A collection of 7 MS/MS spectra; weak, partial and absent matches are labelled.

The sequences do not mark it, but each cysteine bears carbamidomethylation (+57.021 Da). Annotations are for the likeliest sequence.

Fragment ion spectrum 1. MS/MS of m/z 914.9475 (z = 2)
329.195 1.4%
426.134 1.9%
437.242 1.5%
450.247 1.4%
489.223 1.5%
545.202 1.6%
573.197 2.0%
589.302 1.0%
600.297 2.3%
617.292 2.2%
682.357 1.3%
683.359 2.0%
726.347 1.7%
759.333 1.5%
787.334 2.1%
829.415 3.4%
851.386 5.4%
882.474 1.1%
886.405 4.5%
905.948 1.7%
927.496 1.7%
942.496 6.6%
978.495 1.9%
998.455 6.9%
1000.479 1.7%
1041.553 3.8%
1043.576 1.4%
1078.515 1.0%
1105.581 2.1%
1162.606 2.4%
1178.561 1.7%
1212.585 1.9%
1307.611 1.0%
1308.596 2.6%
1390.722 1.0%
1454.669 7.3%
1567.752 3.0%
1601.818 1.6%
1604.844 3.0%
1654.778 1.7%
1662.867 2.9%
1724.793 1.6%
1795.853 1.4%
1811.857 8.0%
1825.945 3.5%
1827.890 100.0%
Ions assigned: 829.415: y7; 942.496: y8; 1041.553: y9; 426.134: b3; 573.197: b4; 787.334: b5; 886.405: b6; 682.357: y6-H2O; 1827.890: parent; 683.359: y6-H2O isotope
Putative IDs:
1. YM(ox)DFK(hib)VIEGSFVYK picked at isotope +1 (40%)
2. something unlisted (60%)

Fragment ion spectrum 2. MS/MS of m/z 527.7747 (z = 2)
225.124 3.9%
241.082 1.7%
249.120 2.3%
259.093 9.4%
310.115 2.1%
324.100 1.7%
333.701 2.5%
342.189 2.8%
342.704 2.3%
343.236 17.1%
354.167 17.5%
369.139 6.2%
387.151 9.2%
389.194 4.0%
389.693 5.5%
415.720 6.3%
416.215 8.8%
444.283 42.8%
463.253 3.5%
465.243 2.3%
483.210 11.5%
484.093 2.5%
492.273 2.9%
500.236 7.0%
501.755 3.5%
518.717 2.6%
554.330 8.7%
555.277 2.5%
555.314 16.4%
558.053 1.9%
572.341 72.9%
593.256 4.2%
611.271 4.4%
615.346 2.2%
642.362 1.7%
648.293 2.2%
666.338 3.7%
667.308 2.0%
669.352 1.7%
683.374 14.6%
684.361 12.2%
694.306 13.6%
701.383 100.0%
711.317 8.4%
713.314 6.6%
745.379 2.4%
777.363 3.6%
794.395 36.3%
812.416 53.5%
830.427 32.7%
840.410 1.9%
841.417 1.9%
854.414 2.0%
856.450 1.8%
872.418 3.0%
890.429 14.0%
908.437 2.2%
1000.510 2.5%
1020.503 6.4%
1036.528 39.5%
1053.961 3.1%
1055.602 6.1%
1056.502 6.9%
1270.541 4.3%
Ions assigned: 354.167: y3; 611.271: y5; 840.410: y7; 343.236: b2; 444.283: b3; 701.383: b5; 593.256: y5-H2O; 694.306: y6-H2O; 555.314: b4-H2O; 683.374: b5-H2O; 684.361: b5-NH3; 342.189: b5-H2O++; 856.450: b7-NH3; 841.417: y7 isotope
Putative IDs:
1. K(hib)KTEQTAY (65%)
2. KK(hib)TEQTAY (15%)
3. K(hib)KTQETAY (10%)

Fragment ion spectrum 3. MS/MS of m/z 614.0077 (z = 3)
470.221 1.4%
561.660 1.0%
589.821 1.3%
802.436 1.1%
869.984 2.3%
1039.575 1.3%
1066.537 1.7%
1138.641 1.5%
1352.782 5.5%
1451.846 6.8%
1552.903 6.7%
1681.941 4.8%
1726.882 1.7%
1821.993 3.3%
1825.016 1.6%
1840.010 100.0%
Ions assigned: 1039.575: y9; 1138.641: y10; 1352.782: y11; 1451.846: y12; 1552.903: y13; 1681.941: y14; 869.984: y15++; 470.221: b5-H2O; 1840.010: parent
Putative IDs:
1. TGETVK(hib)VEHVVSVLEK (40%)
2. something unlisted (60%)

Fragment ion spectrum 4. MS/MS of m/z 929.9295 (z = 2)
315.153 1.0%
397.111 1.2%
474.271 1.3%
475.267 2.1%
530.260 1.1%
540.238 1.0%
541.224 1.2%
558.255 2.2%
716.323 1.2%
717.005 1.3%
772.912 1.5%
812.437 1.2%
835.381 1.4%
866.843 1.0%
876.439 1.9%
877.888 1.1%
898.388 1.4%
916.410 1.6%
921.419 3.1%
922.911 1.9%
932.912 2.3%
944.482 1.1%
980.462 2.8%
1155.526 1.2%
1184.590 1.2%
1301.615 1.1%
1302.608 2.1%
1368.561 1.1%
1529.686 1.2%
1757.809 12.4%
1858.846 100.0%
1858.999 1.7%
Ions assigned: 474.271: y4; 980.462: y8; 1301.615: y11; 558.255: b4; 716.323: b6; 540.238: b4-H2O; 541.224: b4-NH3; 1368.561: b11-NH3; 530.260: a4; 921.419: parent-NH3++; 1858.846: parent
Putative IDs:
1. NK(lac)DQGTYEDYVEGLR (40%)
2. something unlisted (60%)

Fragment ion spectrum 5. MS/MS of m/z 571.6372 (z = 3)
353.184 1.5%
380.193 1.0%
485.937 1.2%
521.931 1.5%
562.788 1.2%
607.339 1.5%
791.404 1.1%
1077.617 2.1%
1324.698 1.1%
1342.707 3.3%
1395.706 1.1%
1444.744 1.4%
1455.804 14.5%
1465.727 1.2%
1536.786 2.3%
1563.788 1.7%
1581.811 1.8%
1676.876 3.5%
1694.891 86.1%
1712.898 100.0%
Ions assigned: 607.339: y9++; 1342.707: y10; 1455.804: y11; 485.937: y11+++; 1444.744: b11; 1581.811: b12; 791.404: b12++; 1324.698: y10-H2O; 353.184: b3-H2O; 1563.788: b12-H2O; 1712.898: parent
Putative IDs:
1. EQLEHIK(hib)THELHL (35%)
2. something unlisted (65%)

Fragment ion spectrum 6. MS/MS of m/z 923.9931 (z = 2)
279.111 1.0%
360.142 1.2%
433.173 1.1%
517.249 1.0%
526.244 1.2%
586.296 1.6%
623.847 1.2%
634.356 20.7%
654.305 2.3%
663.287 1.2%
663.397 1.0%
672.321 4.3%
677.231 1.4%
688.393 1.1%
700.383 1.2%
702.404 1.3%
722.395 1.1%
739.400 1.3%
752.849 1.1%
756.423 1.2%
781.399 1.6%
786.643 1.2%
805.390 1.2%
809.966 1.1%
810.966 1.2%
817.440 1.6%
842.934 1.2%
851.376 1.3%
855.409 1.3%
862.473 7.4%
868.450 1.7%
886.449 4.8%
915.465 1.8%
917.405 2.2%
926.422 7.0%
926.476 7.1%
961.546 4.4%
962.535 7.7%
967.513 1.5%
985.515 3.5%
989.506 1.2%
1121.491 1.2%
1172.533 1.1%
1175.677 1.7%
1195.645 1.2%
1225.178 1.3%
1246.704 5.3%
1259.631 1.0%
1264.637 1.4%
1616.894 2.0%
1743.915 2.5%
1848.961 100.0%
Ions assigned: 634.356: y6; 862.473: y8; 961.546: y9; 1175.677: y10; 1246.704: y11; 623.847: y11++; 1616.894: y14; 672.321: b6; 886.449: b7; 985.515: b8; 654.305: b6-H2O; 868.450: b7-H2O; 967.513: b8-H2O; 915.465: parent-NH3++
Putative IDs:
1. ETLEQAK(hib)VEVPVGSFK (40%)
2. something unlisted (60%)

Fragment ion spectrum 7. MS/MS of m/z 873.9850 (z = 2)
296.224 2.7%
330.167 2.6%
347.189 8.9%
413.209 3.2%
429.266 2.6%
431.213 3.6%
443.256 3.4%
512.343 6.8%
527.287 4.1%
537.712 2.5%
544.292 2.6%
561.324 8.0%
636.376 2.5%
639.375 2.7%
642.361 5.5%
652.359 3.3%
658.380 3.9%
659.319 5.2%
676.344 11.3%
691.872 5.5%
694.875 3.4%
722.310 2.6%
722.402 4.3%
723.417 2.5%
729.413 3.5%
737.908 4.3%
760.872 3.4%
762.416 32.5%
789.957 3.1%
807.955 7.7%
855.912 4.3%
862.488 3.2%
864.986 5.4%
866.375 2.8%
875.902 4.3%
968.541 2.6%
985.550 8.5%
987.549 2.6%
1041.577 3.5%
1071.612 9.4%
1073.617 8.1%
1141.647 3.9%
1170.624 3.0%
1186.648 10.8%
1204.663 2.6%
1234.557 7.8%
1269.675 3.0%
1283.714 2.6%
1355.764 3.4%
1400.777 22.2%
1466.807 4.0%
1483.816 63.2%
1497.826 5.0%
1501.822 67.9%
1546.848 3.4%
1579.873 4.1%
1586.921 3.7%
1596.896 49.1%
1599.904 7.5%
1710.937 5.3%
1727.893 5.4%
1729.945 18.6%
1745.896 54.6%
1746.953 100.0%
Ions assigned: 347.189: y3; 561.324: y4; 676.344: y5; 985.550: y8; 1141.647: y9; 1546.848: y12; 443.256: b4; 762.416: b6; 1071.612: b9; 1186.648: b10; 1400.777: b11; 1501.822: b12; 807.955: b13++; 330.167: y3-NH3; 544.292: y4-NH3; 659.319: y5-NH3; 968.541: y8-NH3; 1483.816: b12-H2O; 1596.896: b13-H2O; 864.986: parent-H2O++; 1746.953: parent; 431.213: internal-DK(hib)T
Putative IDs:
1. VTLEYRPVIDK(hib)TLN (90%)
Chemical formula: C79H131N19O25
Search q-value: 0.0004

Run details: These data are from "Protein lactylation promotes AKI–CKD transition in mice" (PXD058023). The origin of the sample is Mus musculus. Enzymatic digestion was performed using trypsin. Spectra from timsTOF Pro. Fragment peaks have been charge-reduced to 1+ wherever their charge could be determined.